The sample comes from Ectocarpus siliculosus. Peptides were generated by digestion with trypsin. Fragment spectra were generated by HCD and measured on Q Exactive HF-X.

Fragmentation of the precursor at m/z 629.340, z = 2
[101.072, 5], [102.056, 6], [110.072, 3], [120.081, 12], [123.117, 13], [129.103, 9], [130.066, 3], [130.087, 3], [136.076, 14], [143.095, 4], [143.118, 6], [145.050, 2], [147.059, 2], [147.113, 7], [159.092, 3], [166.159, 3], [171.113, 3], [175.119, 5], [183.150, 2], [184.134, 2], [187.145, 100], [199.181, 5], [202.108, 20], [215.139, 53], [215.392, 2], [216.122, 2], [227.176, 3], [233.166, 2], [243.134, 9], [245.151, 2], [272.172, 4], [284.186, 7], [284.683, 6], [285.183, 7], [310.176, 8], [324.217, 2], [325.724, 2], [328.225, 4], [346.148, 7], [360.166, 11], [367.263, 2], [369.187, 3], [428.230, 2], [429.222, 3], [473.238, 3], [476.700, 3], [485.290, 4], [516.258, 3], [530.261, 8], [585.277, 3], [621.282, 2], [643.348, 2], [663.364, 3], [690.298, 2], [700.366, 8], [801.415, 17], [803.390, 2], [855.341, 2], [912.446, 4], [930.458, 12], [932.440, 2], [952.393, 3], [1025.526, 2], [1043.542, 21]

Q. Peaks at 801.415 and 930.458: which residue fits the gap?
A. The gap equals 129.043 and corresponds to glutamate (E), which has a residue mass of 129.043.

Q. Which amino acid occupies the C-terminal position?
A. Residue: lysine (K).

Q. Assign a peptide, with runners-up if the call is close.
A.
1. TLLETGLGYYK 0.99

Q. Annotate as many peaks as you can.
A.
- immonium E, 102.056
- y1-H2O, 129.103
- y1-NH3, 130.087
- immonium Y, 136.076
- internal GL-CO, 143.118
- y1, 147.113
- internal GL, 171.113
- a2, 187.145
- internal LL-CO, 199.181
- b2, 215.139
- internal LL, 227.176
- internal LE, 243.134
- y2, 310.176
- b3, 328.225
- y3, 473.238
- y4, 530.261
- y5, 643.348
- y6, 700.366
- y7, 801.415
- y8-H2O, 912.446
- y8, 930.458
- y9-H2O, 1025.526
- y9, 1043.542

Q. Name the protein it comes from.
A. Uncharacterized protein (Esi_0198_0026, D8LHQ3), residues 176 to 186.